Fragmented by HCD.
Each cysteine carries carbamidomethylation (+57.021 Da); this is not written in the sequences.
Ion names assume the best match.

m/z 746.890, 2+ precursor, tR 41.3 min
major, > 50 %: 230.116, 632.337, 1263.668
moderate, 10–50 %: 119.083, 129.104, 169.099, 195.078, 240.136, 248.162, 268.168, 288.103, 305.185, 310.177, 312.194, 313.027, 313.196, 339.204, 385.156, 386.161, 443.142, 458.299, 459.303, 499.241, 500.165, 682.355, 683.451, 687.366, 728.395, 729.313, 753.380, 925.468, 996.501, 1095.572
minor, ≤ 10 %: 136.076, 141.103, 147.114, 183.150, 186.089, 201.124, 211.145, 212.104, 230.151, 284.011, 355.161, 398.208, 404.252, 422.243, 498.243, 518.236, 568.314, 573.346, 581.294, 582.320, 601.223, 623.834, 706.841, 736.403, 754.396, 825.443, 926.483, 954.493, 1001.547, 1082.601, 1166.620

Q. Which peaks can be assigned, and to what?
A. 136.076 = imm(Y), 212.104 = b2-H2O, 230.116 = b2, 268.168 = int PAV, 310.177 = y2, 339.204 = int PAVA, 398.208 = b4, 568.314 = b6, 581.294 = y5, 623.834 = y13-NH3^2, 632.337 = y13^2, 682.355 = y6, 687.366 = y14-H2O^2, 753.380 = y7, 925.468 = y9, 996.501 = y10, 1095.572 = y11, 1166.620 = y12, 1263.668 = y13

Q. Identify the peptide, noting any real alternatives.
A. TQPAVATAATAAEKY 99%

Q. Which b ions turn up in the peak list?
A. b2, b4 and b6.

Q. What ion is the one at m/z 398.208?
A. m/z 398.208 is identified as b4, representing the first 4 residues (TQPA), charge 1+.